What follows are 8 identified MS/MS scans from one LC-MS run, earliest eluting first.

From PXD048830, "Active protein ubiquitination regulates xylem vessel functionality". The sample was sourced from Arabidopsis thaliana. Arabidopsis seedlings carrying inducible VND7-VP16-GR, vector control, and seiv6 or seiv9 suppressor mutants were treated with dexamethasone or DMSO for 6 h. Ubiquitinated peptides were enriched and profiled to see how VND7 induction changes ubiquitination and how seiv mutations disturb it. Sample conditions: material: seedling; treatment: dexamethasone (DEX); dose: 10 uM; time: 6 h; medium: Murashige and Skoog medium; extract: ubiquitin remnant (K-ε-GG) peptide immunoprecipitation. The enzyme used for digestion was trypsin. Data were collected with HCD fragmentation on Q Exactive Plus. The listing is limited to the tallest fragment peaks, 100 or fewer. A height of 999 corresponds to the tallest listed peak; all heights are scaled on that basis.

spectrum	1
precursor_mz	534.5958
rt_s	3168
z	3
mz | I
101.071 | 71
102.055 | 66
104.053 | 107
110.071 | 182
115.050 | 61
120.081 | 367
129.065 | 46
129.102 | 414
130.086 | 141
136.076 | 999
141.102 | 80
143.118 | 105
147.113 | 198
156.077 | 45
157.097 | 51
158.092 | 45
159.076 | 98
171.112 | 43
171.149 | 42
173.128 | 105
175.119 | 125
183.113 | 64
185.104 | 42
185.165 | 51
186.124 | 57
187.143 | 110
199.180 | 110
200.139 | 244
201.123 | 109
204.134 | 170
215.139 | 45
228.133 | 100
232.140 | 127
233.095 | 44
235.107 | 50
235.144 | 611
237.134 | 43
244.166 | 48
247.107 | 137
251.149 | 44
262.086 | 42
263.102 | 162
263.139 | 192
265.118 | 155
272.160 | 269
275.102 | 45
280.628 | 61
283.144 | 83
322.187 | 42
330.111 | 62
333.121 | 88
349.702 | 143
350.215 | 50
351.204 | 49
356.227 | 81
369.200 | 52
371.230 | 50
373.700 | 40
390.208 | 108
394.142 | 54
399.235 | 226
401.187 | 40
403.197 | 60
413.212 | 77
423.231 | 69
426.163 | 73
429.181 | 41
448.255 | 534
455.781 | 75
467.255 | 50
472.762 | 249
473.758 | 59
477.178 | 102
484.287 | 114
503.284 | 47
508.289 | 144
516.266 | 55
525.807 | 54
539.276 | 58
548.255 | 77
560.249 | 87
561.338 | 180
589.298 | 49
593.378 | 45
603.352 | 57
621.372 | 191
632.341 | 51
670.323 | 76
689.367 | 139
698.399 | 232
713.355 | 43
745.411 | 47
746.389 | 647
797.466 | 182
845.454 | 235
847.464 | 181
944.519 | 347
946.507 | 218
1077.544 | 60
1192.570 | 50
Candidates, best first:
1) VYFDMTVGGK(gg)SAGR (very high)
Precursor error: -0.8 ppm
Intensity explained: 35%
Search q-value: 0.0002
Protein match: Peptidyl-prolyl cis-trans isomerase CYP19-1 (CYP19-1, Q38900)
Protein's organism: Arabidopsis thaliana
Measured neutral mass: 1600.766 Da
Peak annotations: 175.119 = y1; 232.140 = y2; 390.208 = y4; 632.341 = y5; 689.367 = y6; 746.389 = y7; 373.700 = y7(2+); 845.454 = y8; 423.231 = y8(2+); 946.507 = y9; 473.758 = y9(2+); 1077.544 = y10; 539.276 = y10(2+); 1192.570 = y11; 670.323 = y12(2+); 263.139 = b2; 158.092 = y1-17; 235.144 = a2; 394.142 = internal FDM; 426.163 = internal YFD; 104.053 = immonium M; 120.081 = immonium F; 136.076 = immonium Y

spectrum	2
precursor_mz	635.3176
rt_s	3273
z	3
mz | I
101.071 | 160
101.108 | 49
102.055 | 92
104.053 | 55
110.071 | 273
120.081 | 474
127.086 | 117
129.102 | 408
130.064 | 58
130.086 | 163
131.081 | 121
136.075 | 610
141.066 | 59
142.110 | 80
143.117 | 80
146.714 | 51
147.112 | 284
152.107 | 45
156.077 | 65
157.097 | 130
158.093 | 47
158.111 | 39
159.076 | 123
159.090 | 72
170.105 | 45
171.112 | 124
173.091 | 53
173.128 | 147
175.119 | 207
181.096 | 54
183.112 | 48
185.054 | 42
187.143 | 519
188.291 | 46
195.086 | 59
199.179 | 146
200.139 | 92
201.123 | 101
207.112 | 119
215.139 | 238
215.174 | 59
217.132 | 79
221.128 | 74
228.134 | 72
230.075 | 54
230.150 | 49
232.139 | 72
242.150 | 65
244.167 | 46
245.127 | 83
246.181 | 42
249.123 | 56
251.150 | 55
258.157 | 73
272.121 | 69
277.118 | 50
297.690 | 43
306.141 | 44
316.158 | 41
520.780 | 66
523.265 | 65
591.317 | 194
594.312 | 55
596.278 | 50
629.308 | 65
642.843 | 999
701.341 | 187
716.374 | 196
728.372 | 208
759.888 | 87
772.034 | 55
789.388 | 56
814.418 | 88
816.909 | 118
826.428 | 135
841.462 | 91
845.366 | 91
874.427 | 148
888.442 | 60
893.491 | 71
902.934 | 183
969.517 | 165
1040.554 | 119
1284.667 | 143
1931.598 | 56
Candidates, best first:
1) VGDGGSFPFAGALHSK(gg)SR (very high)
Precursor error: -1.4 ppm
Intensity explained: 44%
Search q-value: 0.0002
Protein match: Probable pectin methylesterase CGR2 (CGR2, Q9M2Y6)
Protein's organism: Arabidopsis thaliana
Measured neutral mass: 1902.931 Da
Peak annotations: 175.119 = y1; 591.317 = y4; 728.372 = y5; 841.462 = y6; 969.517 = y8; 1040.554 = y9; 520.780 = y9(2+); 594.312 = y10(2+); 1284.667 = y11; 642.843 = y11(2+); 716.374 = y12(2+); 759.888 = y13(2+); 816.909 = y15(2+); 874.427 = y16(2+); 902.934 = y17(2+); 157.097 = b2; 272.121 = b3; 158.093 = y1-17; 245.127 = y2-17; 129.102 = a2; 629.308 = p-18(3+); 230.075 = internal GDG; 242.150 = internal GAL; 251.150 = internal LH; 110.071 = immonium H; 120.081 = immonium F

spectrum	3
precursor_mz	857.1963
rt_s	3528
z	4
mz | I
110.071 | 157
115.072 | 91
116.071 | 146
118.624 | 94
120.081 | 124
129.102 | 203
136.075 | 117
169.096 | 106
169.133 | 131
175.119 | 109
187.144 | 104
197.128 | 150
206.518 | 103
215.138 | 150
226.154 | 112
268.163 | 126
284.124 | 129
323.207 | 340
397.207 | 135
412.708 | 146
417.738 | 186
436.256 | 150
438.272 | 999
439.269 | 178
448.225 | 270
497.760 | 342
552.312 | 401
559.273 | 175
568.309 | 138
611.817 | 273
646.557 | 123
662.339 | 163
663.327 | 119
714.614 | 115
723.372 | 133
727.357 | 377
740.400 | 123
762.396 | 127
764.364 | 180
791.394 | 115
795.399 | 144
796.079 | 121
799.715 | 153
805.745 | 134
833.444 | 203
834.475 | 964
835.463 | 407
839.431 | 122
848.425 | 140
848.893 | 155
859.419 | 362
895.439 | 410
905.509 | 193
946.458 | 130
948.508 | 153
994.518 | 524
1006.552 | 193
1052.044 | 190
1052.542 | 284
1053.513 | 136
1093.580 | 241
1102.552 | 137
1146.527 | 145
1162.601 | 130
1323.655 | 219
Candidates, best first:
1) KEEATPAPAVVETPVK(gg)EPETTTTAPVAEPPKP (high)
Precursor error: -1.5 ppm
Intensity explained: 58%
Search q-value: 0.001
Protein match: Plasma membrane-associated cation-binding protein 1 (PCAP1, Q96262)
Protein's organism: Arabidopsis thaliana
Measured neutral mass: 3424.756 Da
Peak annotations: 116.071 = y1; 438.272 = y4; 834.475 = y8; 417.738 = y8(2+); 905.509 = y9; 1006.552 = y10; 1052.044 = y19(2+); 1102.552 = y20(2+); 559.273 = b5; 727.357 = b7; 412.708 = b8(2+); 895.439 = b9; 448.225 = b9(2+); 994.518 = b10; 497.760 = b10(2+); 1093.580 = b11; 611.817 = b12(2+); 1323.655 = b13; 662.339 = b13(2+); 226.154 = y2-18; 323.207 = y3-18; 169.096 = internal PA; 169.133 = internal PV-28; 197.128 = internal PV; 268.163 = internal PAV; 397.207 = internal PVAE; 436.256 = internal PAPAV; 568.309 = internal PVK(gg)E; 1052.542 = y19(2+) iso1

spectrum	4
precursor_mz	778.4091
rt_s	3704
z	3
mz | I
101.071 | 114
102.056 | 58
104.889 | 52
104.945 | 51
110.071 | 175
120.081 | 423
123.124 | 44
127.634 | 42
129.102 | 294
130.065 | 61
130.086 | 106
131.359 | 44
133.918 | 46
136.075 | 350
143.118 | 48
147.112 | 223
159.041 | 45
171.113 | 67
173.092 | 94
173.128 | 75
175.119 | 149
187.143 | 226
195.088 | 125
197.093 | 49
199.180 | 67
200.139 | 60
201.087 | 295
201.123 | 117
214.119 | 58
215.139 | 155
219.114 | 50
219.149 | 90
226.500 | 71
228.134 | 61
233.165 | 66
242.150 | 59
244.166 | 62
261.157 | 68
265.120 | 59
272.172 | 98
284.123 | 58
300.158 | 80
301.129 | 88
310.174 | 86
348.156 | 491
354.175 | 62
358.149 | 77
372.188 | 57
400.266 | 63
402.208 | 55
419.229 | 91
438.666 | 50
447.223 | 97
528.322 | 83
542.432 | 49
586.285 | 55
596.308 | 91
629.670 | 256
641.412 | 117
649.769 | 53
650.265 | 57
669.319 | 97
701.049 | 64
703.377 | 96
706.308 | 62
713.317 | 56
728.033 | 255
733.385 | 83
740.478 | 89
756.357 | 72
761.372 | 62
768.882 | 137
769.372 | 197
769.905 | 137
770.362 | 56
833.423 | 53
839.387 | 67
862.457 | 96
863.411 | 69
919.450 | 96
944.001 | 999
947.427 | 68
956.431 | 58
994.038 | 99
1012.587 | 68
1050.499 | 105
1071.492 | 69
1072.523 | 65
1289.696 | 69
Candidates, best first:
1) AEFVPEEK(gg)DAYTVVIQKPR (very high)
Precursor error: -0.4 ppm
Intensity explained: 36%
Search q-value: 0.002
Measured neutral mass: 2332.205 Da
Peak annotations: 175.119 = y1; 272.172 = y2; 400.266 = y3; 528.322 = y4; 641.412 = y5; 740.478 = y6; 944.001 = y15(2+); 201.087 = b2; 348.156 = b3; 447.223 = b4; 173.092 = a2; 419.229 = a4; 101.071 = immonium Q; 102.056 = immonium E; 120.081 = immonium F; 136.075 = immonium Y

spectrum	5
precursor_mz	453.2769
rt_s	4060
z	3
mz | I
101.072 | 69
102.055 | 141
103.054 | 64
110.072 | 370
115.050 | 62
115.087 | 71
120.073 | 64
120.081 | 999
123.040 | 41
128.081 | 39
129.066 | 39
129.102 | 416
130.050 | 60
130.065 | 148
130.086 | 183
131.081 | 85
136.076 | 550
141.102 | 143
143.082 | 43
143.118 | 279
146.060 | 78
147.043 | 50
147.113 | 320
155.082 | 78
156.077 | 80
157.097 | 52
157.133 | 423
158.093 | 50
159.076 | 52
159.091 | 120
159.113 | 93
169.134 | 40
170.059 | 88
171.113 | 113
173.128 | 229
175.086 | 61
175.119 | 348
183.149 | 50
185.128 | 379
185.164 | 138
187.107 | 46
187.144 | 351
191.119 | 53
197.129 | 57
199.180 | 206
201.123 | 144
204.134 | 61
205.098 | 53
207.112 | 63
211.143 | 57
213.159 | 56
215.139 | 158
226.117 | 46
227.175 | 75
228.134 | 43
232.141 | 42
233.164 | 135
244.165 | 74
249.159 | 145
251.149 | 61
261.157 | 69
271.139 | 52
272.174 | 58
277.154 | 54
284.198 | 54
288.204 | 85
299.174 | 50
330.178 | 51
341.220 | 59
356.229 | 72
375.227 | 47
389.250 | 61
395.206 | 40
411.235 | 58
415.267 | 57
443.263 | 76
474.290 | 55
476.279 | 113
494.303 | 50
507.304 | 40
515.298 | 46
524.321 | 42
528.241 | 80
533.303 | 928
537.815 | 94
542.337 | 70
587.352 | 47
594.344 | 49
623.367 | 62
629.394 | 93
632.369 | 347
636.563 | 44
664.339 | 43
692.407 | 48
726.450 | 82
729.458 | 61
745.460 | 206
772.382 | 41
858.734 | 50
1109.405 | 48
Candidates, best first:
1) LAVSK(gg)LVGSLTR (very high)
Precursor error: -0.0 ppm
Intensity explained: 27%
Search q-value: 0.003
Protein match: Coatomer subunit gamma (At4g34450, Q0WW26)
Protein's organism: Arabidopsis thaliana
Measured neutral mass: 1356.809 Da
Peak annotations: 175.119 = y1; 389.250 = y3; 476.279 = y4; 533.303 = y5; 632.369 = y6; 745.460 = y7; 494.303 = y8(2+); 537.815 = y9(2+); 587.352 = y10(2+); 185.128 = b2; 284.198 = b3; 726.450 = b6; 158.093 = y1-17; 515.298 = y5-18; 157.133 = a2; 443.263 = internal SK(gg)L

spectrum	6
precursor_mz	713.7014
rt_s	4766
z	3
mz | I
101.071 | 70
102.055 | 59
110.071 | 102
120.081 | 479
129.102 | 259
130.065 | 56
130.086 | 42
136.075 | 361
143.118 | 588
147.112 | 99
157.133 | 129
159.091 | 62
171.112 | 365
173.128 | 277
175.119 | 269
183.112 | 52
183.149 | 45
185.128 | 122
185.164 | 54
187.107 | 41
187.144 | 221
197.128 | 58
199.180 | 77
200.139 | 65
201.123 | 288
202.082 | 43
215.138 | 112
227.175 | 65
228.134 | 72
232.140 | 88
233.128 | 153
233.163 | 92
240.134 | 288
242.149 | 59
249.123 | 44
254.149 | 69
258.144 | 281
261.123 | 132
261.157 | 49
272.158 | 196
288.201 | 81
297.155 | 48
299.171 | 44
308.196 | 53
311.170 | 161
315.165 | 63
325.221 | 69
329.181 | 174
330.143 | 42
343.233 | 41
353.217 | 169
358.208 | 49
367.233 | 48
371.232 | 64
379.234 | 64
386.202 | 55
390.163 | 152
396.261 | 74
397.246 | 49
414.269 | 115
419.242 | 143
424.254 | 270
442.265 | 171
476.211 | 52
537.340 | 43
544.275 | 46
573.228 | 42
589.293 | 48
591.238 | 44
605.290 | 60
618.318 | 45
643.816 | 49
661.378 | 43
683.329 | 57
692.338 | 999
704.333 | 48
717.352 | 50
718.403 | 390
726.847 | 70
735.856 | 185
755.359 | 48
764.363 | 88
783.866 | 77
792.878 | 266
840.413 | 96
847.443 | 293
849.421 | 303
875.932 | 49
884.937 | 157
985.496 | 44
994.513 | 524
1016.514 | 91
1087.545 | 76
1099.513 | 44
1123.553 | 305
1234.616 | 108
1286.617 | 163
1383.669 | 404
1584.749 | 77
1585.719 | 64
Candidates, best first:
1) GISLALGGSPYEFEGK(gg)MLR (very high)
Precursor error: -0.3 ppm
Intensity explained: 75%
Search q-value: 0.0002
Measured neutral mass: 2138.082 Da
Peak annotations: 175.119 = y1; 288.201 = y2; 419.242 = y3; 661.378 = y4; 718.403 = y5; 847.443 = y6; 994.513 = y7; 1123.553 = y8; 1286.617 = y9; 643.816 = y9(2+); 1383.669 = y10; 692.338 = y10(2+); 735.856 = y11(2+); 764.363 = y12(2+); 1584.749 = y13; 792.878 = y13(2+); 849.421 = y14(2+); 884.937 = y15(2+); 171.112 = b2; 258.144 = b3; 371.232 = b4; 442.265 = b5; 683.329 = y10-18(2+); 726.847 = y11-18(2+); 755.359 = y12-18(2+); 783.866 = y13-18(2+); 840.413 = y14-18(2+); 875.932 = y15-18(2+); 240.134 = b3-18; 353.217 = b4-18; 424.254 = b5-18; 537.340 = b6-18; 143.118 = a2; 343.233 = a4; 414.269 = a5; 157.133 = internal LA-28; 173.128 = internal IS-28; 183.112 = internal IS-18; 185.128 = internal LA; 201.123 = internal IS; 202.082 = internal GGS; 228.134 = internal LGG; 233.128 = internal PY-28; 242.149 = internal ALG; 254.149 = internal SLA-18; 261.123 = internal PY; 272.158 = internal SLA; 299.171 = internal ALGG; 315.165 = internal LGGS; 390.163 = internal PYE; 102.055 = immonium E; 120.081 = immonium F; 136.075 = immonium Y

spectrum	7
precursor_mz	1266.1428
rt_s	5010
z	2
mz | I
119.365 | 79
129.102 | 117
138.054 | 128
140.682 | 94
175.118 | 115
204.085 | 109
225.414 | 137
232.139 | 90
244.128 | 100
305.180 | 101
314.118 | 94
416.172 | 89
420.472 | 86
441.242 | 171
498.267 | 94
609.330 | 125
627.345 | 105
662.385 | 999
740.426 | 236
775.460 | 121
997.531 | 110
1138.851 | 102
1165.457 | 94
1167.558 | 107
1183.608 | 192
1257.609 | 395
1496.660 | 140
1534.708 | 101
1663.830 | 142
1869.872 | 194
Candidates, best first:
1) TPK(gg)SVLQEWSEDQNIPLFGTK (high)
Precursor error: +0.3 ppm
Intensity explained: 60%
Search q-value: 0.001
Measured neutral mass: 2530.271 Da
Peak annotations: 305.180 = y3; 662.385 = y6; 775.460 = y7; 441.242 = b3; 627.345 = b5; 740.426 = b6; 997.531 = b8; 1183.608 = b9; 1869.872 = b15; 129.102 = y1-18; 609.330 = b5-18; 1257.609 = p-17(2+)

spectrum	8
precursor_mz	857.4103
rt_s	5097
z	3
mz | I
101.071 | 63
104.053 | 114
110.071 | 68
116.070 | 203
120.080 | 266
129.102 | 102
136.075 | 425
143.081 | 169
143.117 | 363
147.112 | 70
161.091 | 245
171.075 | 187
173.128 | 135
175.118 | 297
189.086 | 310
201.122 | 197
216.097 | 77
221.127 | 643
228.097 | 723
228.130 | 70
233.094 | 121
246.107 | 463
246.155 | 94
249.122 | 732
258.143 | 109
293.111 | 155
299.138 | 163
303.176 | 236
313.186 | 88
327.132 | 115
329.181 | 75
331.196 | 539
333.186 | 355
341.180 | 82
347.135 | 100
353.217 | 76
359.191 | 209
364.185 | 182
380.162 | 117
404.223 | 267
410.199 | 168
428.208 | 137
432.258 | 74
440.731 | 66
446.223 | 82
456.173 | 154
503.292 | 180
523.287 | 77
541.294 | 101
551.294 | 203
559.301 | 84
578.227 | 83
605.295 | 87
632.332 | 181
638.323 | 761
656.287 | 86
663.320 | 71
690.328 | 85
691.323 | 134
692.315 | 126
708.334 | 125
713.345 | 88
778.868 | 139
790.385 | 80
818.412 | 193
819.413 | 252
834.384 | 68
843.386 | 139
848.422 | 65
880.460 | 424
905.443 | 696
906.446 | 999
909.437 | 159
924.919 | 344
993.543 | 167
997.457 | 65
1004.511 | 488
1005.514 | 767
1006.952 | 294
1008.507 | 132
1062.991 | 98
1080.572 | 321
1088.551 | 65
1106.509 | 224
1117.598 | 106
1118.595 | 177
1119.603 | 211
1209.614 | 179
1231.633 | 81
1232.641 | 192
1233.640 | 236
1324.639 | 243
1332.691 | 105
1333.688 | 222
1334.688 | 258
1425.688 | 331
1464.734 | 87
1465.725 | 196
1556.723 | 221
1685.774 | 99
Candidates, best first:
1) STGISLYYEMTDESLK(gg)SFTGAR (very high)
Precursor error: +3.3 ppm
Intensity explained: 44%
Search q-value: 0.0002
Protein match: Elongation factor 2 (LOS1, Q9ASR1)
Protein's organism: Arabidopsis thaliana
Measured neutral mass: 2569.209 Da
Peak annotations: 175.118 = y1; 246.155 = y2; 303.176 = y3; 404.223 = y4; 551.294 = y5; 638.323 = y6; 880.460 = y7; 440.731 = y7(2+); 993.543 = y8; 1080.572 = y9; 1209.614 = y10; 1324.639 = y11; 1425.688 = y12; 713.345 = y12(2+); 1556.723 = y13; 778.868 = y13(2+); 1685.774 = y14; 843.386 = y14(2+); 924.919 = y15(2+); 1062.991 = y17(2+); 1106.509 = y18(2+); 189.086 = b2; 246.107 = b3; 359.191 = b4; 446.223 = b5; 559.301 = b6; 834.384 = y14-18(2+); 171.075 = b2-18; 228.097 = b3-18; 341.180 = b4-18; 428.208 = b5-18; 541.294 = b6-18; 161.091 = a2; 331.196 = a4; 258.143 = internal GIS; 364.185 = internal SLY; 456.173 = internal YYE; 104.053 = immonium M; 120.080 = immonium F; 136.075 = immonium Y
Probable second peptide in the scan: TFMTNLVSWEAVSAR (2+), giving 249.122 = b2; 333.186 = y3; 380.162 = b3; 503.292 = y5; 632.332 = y6; 708.334 = b6; 818.412 = y7; 905.443 = y8; 1004.511 = y9; 1117.598 = y10; 1231.633 = y11; 1332.691 = y12